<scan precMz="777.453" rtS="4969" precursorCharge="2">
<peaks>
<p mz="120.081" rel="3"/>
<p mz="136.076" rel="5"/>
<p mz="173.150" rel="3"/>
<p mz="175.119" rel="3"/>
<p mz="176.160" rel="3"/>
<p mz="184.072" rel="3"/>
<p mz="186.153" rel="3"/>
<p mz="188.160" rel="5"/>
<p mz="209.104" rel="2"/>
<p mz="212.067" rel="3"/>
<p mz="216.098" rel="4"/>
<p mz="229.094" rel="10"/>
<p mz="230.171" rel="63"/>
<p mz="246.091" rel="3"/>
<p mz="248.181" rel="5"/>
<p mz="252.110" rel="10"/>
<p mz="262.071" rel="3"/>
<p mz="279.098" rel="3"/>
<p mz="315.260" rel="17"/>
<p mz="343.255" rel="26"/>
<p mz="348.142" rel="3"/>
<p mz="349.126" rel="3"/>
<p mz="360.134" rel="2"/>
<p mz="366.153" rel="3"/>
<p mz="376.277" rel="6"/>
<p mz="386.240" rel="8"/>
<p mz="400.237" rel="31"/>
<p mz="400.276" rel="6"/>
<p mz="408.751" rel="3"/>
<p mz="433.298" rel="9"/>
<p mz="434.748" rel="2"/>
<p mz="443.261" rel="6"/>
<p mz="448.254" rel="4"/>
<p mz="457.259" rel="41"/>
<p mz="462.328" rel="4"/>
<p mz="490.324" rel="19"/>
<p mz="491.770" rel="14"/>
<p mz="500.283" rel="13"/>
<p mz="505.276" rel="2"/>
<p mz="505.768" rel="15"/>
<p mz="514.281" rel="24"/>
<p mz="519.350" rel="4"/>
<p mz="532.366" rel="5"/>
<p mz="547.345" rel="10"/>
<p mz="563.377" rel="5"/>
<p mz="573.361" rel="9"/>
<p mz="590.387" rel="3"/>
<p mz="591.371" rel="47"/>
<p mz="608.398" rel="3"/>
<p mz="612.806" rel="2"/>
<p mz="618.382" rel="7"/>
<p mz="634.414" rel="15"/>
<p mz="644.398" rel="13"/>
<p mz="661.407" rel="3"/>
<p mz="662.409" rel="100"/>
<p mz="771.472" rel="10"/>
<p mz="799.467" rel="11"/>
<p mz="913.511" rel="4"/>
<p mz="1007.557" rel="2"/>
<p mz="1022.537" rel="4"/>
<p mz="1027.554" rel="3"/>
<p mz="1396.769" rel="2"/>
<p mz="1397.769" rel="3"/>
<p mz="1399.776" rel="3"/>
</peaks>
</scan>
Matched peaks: {"imm(F)": 120.081, "tag ion": 230.171, "a1": 315.260, "b1": 343.255, "y1": 376.277, "b2": 400.276, "y2": 433.298, "a3": 519.350, "y3": 532.366, "b3": 547.345, "y4": 661.407, "y8": 1007.557, "b8": 1022.537}
Potential peptides: {"(tmt)-IGFTGSTEVGK(tmt)": "90%"}
Elemental formula: C64[13C]8H118N14[15N]2O21 | Intensity explained: 24% | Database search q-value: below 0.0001 | Protein: Cytosolic 10-formyltetrahydrofolate dehydrogenase (Aldh1l1, Q8R0Y6) | Stretches of unproven order: T4-T7

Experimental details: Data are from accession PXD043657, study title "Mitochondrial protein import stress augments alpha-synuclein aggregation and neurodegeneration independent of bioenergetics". The origin of the sample is Mus musculus. Experimental condition: material: spinal cord, Triton X-100 insoluble fraction; extract: 0.5% Triton X-100 insoluble fraction. Digestion protease: trypsin. Spectra from Orbitrap Fusion Lumos.